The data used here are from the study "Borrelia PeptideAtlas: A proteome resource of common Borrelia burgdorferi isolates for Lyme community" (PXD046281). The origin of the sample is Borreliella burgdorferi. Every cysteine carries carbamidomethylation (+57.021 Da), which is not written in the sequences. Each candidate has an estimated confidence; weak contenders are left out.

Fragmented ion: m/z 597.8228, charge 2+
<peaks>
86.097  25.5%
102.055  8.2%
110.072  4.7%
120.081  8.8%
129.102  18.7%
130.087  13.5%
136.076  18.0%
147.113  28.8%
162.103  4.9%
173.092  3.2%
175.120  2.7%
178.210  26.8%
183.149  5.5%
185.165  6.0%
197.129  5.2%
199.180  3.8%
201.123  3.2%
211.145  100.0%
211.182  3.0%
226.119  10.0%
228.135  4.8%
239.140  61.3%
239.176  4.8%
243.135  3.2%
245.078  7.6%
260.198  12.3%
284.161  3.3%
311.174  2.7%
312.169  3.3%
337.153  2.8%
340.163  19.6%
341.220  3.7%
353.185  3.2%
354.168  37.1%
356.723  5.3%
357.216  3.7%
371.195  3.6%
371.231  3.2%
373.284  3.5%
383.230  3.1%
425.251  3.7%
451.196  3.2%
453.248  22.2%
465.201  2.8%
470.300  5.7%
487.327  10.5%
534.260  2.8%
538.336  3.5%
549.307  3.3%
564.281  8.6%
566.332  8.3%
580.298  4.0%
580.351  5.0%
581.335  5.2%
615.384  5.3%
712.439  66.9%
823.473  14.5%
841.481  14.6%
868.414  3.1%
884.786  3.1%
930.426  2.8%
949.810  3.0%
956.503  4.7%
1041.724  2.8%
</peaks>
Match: KLDLGT[+79.9663]LNIK
Estimated confidence: almost certain
Error: -9.2 ppm; Explained intensity: 17%; Backbone bonds with an ion: 5 of 9; Observed mass: 1193.631 Da; Residues the ladder does not order: K1-D3, G5-T6, L7-N8
Peaks accounted for:
y1: 147.113
y2: 260.198
y4: 487.327
b3: 357.216
b4: 470.300
y1-18: 129.102
y1-17: 130.087
immonium L/I: 86.097